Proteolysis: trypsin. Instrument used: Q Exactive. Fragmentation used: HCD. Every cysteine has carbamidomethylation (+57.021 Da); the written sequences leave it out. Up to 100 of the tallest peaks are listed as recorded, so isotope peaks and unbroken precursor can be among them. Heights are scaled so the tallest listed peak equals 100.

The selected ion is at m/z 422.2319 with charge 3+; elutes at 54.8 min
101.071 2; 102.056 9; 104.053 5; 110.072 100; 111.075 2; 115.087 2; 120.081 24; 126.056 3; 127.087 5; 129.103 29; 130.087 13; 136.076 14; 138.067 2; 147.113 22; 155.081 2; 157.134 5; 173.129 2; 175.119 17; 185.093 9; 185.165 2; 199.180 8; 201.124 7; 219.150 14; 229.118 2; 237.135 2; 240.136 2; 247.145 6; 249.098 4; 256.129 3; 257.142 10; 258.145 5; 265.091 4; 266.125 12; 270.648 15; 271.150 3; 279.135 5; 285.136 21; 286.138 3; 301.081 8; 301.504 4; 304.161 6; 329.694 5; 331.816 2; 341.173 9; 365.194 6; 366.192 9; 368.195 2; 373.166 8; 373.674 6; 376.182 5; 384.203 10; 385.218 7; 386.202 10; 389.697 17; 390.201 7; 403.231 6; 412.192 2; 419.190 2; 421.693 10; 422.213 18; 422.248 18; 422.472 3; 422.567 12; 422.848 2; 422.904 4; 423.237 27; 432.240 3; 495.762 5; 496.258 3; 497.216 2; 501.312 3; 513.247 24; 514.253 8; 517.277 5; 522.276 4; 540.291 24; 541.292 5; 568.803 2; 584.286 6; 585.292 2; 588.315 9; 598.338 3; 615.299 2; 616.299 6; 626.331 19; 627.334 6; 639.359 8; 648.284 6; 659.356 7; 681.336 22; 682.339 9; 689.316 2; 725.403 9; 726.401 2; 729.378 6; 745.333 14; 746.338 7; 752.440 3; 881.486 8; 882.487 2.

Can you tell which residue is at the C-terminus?
K (lysine).

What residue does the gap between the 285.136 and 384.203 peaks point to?
Here the gap is 99.067, a match for valine (V) with its residue mass of 99.068.

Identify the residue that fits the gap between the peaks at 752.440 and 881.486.
The step is 129.046; glutamate (E) has residue mass 129.043 and matches it.

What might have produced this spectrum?
HFVELVHQQK (confidence 99%)

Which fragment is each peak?
147.11 [y1] | 403.23 [y3] | 540.29 [y4] | 270.65 [y4++] | 639.36 [y5] | 752.44 [y6] | 881.49 [y7] | 285.14 [b2] | 384.20 [b3] | 513.25 [b4] | 626.33 [b5] | 725.40 [b6] | 495.76 [b8++] | 129.10 [y1-H2O] | 130.09 [y1-NH3] | 385.22 [y3-H2O] | 386.20 [y3-NH3] | 522.28 [y4-H2O] | 432.24 [y7-H2O++] | 366.19 [b3-H2O] | 257.14 [a2] | 598.34 [a5] | 201.12 [int(VE-CO)] | 219.15 [int(FV-CO)] | 229.12 [int(VE)] | 237.14 [int(VH)] | 247.15 [int(FV)] | 266.13 [int(HQ)] | 365.19 [int(VHQ)] | 101.07 [immonium Q] | 102.06 [immonium E] | 110.07 [immonium H] | 120.08 [immonium F] | 111.08 [immonium H isotope] | 271.15 [y4++ isotope] | 286.14 [b2 isotope] | 514.25 [b4 isotope] | 541.29 [y4 isotope] | 627.33 [b5 isotope] | 726.40 [b6 isotope] | 882.49 [y7 isotope]

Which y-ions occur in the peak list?
y1, y3, y4, y5, y6 and y7.

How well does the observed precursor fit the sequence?
Using the theoretical m/z of 422.2314, one obtains an error of +1.2 ppm.

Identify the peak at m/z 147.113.
m/z 147.113 is due to y1, that is, the last residue (K), charge 1+.